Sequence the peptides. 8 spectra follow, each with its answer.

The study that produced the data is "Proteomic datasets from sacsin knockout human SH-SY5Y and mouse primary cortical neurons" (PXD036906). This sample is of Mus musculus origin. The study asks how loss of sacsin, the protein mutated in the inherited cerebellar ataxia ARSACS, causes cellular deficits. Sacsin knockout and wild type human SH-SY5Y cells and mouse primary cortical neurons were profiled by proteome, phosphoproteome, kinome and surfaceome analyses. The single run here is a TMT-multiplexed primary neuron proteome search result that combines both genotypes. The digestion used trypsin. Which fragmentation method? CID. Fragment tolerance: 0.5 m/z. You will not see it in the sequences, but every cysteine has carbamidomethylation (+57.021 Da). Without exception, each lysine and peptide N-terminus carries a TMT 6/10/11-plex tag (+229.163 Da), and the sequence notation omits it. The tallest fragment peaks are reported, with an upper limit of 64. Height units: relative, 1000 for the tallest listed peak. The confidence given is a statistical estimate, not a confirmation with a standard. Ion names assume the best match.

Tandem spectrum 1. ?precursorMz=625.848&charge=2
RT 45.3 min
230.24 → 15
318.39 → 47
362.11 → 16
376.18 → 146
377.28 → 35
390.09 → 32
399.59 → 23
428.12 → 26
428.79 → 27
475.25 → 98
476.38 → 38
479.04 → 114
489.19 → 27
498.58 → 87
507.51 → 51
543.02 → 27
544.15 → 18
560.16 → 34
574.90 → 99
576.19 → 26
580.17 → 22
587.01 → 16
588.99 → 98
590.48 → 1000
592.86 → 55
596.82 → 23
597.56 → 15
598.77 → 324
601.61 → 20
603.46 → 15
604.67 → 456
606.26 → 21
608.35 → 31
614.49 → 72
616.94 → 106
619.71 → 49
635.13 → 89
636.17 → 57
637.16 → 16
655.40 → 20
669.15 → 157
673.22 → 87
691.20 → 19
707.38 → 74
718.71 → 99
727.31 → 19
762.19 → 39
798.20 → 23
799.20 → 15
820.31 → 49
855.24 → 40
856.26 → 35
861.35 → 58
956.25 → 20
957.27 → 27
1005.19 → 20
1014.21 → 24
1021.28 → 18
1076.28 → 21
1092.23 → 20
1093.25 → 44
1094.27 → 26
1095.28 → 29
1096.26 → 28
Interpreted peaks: y7 (762.19); y8 +V (861.35); b1 +C (390.09); b2 +V (489.19); b3 +A (560.16); b4 +F (707.38); b5 +I (820.31); b8 +GQA (1076.28); y6-H2O (673.22); p-H2O^2+ (616.94)
Best candidate: CVAFIGQAR
Confidence: 90%
Next best: none found
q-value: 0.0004

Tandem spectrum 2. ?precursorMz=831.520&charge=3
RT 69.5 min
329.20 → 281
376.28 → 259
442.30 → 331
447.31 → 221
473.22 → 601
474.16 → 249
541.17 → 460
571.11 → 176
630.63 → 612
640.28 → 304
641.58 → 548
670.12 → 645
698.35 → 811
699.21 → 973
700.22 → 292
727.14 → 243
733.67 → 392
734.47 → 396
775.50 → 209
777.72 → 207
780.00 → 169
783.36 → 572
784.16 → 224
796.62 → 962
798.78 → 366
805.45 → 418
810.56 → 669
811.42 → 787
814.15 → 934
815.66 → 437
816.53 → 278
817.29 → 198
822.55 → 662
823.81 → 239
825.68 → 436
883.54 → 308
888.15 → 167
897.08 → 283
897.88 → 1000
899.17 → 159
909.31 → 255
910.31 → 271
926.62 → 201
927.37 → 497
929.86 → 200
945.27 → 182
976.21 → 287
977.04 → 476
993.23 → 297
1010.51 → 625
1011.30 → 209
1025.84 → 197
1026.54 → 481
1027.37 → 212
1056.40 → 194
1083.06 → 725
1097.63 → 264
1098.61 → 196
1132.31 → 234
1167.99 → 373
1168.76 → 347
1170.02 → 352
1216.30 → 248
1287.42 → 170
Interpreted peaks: y2 +PK (473.22); y4 +PE (699.21); y5 +K (1056.40); y9^2+ (698.35); y10^2+ +A (733.67); y11^2+ +V (783.36); y13^2+ +SI (883.54); y15^2+ +VS (977.04); y16^2+ +V (1025.84); y17^2+ +L (1083.06); b3 +VLV (541.17); b4 +V (640.28); b7 +SSI (927.37); b9 +VA (1097.63); b14^2+ (897.88); b16^2+ +PE (1010.51); b7-H2O (909.31); p-H2O^3+ (825.68); y2 M+1 (474.16); y4 M+1 (700.22); b9 M+1 (1098.61)
Best candidate: VLVVSSIVAGGPQKPEPK
Confidence: 99%
Next best: none found
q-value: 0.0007

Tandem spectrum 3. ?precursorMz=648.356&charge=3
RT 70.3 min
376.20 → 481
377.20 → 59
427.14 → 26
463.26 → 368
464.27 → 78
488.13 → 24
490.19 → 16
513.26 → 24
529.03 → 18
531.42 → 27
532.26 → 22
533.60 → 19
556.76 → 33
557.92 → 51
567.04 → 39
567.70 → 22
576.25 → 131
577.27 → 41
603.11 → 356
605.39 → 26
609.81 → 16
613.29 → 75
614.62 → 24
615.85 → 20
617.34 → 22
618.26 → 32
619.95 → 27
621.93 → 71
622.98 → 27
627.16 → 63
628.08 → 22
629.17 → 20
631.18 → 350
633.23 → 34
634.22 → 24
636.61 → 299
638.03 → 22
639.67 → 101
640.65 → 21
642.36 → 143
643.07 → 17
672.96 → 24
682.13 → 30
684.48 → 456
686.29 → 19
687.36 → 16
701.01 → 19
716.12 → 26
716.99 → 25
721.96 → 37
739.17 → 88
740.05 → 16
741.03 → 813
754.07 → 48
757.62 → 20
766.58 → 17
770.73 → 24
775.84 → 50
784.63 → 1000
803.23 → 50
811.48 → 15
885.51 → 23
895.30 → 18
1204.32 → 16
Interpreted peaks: y1 +K (376.20); y2 +S (463.26); y3 +L (576.25); y4 +Y (739.17); b9^2+ (603.11); b10^2+ +Y (684.48); b11^2+ +L (741.03); b12^2+ +S (784.63); p-H2O^3+ (642.36); y1 M+1 (377.20); y2 M+1 (464.27); y3 M+1 (577.27); y4 M+1 (740.05)
Best candidate: DSLQPYEAAYLSK
Confidence: 99%
Next best: none found
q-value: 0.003

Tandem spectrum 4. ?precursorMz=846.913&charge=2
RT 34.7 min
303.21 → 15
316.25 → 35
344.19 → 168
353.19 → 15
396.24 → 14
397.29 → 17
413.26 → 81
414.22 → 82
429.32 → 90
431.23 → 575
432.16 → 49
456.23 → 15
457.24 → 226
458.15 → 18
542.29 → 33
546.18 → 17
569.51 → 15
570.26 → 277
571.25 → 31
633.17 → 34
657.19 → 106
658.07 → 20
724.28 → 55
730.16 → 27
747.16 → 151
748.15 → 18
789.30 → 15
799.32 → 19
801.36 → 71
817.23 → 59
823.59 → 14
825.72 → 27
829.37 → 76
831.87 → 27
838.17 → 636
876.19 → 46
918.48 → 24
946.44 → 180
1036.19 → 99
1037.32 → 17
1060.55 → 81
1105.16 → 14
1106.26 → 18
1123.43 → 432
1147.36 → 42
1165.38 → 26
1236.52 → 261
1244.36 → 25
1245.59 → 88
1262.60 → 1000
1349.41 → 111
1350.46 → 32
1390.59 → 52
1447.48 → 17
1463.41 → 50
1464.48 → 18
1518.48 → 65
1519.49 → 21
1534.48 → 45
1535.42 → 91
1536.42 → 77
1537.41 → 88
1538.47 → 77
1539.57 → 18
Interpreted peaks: y3 +GAR (303.21); y4 +Q (431.23); y5 +D (546.18); y6 +S (633.17); y7 +N (747.16); y8 +E (876.19); y9 +C (1036.19); y10 +S (1123.43); y11 +L (1236.52); y12 +L (1349.41); b1 +N (344.19); b2 +L (457.24); b3 +L (570.26); b4 +S (657.19); b5 +C (817.23); b6 +E (946.44); b7 +N (1060.55); b8 +S (1147.36); b9 +D (1262.60); b10 +Q (1390.59); b12 +GA (1518.48); y4-H2O (413.26); y4-NH3 (414.22); y7-NH3 (730.16); b9-H2O (1244.36); b9-NH3 (1245.59); a1 (316.25); a2 (429.32); a3 (542.29); a6 (918.48); p-H2O^2+ (838.17); y4 M+1 (432.16); b2 M+1 (458.15); b3 M+1 (571.25); b4 M+1 (658.07); y7 M+1 (748.15); y9 M+1 (1037.32); y12 M+1 (1350.46); b12 M+1 (1519.49)
Best candidate: NLLSCENSDQGAR
Confidence: 99%
Next best: none found
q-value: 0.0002

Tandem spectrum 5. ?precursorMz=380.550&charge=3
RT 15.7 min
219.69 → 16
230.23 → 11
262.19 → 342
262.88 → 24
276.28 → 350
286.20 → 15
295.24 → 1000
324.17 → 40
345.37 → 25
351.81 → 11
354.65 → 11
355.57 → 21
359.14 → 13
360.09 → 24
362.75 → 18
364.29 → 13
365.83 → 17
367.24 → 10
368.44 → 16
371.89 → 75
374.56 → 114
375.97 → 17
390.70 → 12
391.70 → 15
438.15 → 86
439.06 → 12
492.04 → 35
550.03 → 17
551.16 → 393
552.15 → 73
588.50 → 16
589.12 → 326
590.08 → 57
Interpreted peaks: y4 (492.04); y5 +P (589.12); y5^2+ (295.24); b2 +HA (438.15); b3 +I (551.16); b3^2+ (276.28); p-H2O^3+ (374.56); b2 M+1 (439.06); b3 M+1 (552.15); y5 M+1 (590.08)
Best candidate: HAIPSTER
Confidence: 99%
Next best: none found
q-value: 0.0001

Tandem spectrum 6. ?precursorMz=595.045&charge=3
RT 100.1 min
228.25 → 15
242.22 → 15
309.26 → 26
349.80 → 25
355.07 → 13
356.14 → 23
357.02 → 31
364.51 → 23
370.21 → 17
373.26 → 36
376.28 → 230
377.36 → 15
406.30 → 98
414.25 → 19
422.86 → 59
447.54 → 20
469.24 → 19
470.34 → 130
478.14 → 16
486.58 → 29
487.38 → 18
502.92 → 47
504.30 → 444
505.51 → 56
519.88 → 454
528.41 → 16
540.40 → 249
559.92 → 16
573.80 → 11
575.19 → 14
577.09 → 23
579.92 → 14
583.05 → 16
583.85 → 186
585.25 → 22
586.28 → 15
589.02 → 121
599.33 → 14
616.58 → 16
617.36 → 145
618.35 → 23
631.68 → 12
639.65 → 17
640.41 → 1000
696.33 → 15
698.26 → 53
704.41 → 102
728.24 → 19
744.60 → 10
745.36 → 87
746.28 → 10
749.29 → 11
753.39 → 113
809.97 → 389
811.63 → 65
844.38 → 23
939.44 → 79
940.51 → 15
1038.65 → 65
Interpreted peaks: y1 +K (376.28); y2 +Q (504.30); y3 +L (617.36); y3^2+ (309.26); y4 +Q (745.36); y4^2+ (373.26); y5 +V (844.38); y5^2+ (422.86); b4 (698.26); b5 +L (811.63); b5^2+ (406.30); b6 +Q (939.44); b6^2+ (470.34); b7 +V (1038.65); b7^2+ (519.88); b8^2+ +Q (583.85); b9^2+ +L (640.41); b10^2+ +Q (704.41); p-H2O^3+ (589.02); y1 M+1 (377.36); y3 M+1 (618.35); y4 M+1 (746.28); b6 M+1 (940.51)
Best candidate: QIQVLQVQLQK
Confidence: 99%
Next best: none found
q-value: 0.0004

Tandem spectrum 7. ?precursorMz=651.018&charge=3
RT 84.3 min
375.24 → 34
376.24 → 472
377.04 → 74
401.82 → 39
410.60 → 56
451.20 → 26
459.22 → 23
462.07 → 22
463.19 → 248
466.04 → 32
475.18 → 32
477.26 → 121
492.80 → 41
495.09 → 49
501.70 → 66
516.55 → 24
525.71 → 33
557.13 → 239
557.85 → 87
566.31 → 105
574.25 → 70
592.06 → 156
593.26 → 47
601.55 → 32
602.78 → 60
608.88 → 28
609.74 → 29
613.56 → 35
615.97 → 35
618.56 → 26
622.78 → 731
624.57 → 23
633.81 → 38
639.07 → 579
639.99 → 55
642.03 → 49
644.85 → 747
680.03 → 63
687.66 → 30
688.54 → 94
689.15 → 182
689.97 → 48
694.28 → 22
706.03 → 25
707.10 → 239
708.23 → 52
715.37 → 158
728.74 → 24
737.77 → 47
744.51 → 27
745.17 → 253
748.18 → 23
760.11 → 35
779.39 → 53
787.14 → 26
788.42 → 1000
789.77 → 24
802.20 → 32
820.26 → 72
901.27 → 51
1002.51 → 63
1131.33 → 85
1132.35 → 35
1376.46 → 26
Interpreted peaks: y1 +K (376.24); y2 +T (477.26); y3 +D (592.06); y4 +D (707.10); y5 +I (820.26); y6^2+ +E (475.18); y7^2+ +T (525.71); b5 (715.37); b6 +W (901.27); b6^2+ (451.20); b7 +T (1002.51); b7^2+ (501.70); b8 +E (1131.33); b8^2+ (566.31); b9^2+ +I (622.78); b11^2+ +DD (737.77); b12^2+ +T (788.42); y2-H2O (459.22); y3-H2O (574.25); y4-H2O (689.15); b8-H2O^2+ (557.13); p-H2O^3+ (644.85); y1 M+1 (377.04); y4-H2O M+1 (689.97); y4 M+1 (708.23); b8 M+1 (1132.35)
Best candidate: LDGTVWTEIDDTK
Confidence: 99%
Next best: none found
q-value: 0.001

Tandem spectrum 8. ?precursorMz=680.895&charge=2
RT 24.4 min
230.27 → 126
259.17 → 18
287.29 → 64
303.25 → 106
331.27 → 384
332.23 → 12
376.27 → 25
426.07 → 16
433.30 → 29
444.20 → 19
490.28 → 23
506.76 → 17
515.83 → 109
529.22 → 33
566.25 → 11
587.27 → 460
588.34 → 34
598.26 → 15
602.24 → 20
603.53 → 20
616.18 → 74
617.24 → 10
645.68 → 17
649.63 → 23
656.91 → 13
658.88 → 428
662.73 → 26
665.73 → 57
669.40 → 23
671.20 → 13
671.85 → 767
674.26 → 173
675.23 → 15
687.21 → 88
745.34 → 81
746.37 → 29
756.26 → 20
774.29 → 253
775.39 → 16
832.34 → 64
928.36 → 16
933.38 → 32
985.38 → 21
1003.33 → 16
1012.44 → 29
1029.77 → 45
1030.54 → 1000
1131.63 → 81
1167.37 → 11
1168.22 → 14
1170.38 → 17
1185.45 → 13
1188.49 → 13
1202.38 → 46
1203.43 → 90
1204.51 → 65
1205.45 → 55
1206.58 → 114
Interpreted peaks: y1 +K (376.27); y2 +G (433.30); y3 +G (490.28); y4 +P (587.27); y5 +S (674.26); y6 +A (745.34); y7 +S (832.34); y8 +T (933.38); y9 +P (1030.54); y9^2+ (515.83); b1 +T (331.27); b3 +PT (529.22); b4 +S (616.18); b5 +A (687.21); b6 +S (774.29); b8 +PG (928.36); b9 +G (985.38); y9-H2O (1012.44); b4-H2O (598.26); b5-H2O (669.40); b6-H2O (756.26); a1 (303.25); p-H2O^2+ (671.85); b4 M+1 (617.24); y5 M+1 (675.23); b6 M+1 (775.39)
Best candidate: TPTSASPGGK
Confidence: 99%
Next best: none found
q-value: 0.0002